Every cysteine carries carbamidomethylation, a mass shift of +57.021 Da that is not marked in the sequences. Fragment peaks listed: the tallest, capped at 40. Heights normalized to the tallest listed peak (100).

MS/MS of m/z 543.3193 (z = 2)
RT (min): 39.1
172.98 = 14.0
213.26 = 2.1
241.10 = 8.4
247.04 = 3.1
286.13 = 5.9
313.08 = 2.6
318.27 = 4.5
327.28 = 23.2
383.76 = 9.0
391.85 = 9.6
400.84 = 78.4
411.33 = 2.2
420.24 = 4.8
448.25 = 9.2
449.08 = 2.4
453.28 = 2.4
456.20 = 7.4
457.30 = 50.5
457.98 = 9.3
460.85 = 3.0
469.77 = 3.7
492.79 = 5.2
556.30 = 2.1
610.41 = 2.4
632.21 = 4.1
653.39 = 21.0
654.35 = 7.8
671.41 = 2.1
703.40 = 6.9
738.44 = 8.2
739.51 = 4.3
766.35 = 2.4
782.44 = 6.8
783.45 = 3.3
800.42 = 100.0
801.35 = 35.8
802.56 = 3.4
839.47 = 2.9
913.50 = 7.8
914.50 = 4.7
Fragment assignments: {"y2 +VE": 247.04, "y6": 703.40, "y7 +P": 800.42, "y7²⁺": 400.84, "y8 +L": 913.50, "y8²⁺": 457.30, "y9²⁺ +A": 492.79, "b2 +TA": 172.98, "b3 +L": 286.13, "b6 +PAR": 610.41, "b7 +K": 738.44, "b8 +T": 839.47, "y7-H2O": 782.44, "y7-H2O²⁺": 391.85, "y8-H2O²⁺": 448.25, "b7 iso1": 739.51, "y7 iso1": 801.35, "y8 iso1": 914.50}
Possible peptides:
1. TALPARKTVE [almost certain]
Mods: none
Calculated mass: 1084.6241 Da
Precursor mass error: -0.0 ppm
Bond coverage: 7 of 9
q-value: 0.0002
Observed mass: 1084.624 Da

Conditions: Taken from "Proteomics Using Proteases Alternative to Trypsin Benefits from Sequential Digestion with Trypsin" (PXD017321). Source species: Schizosaccharomyces pombe OY26. Recorded for this sample: strain: oy26; material: whole cell lysate; extract: in-gel digest with GluC. The digesting enzyme was Glu-C. MS instrument: LTQ Orbitrap Elite | fragmentation: CID. MS2 resolution: low (0.5 m/z tolerance).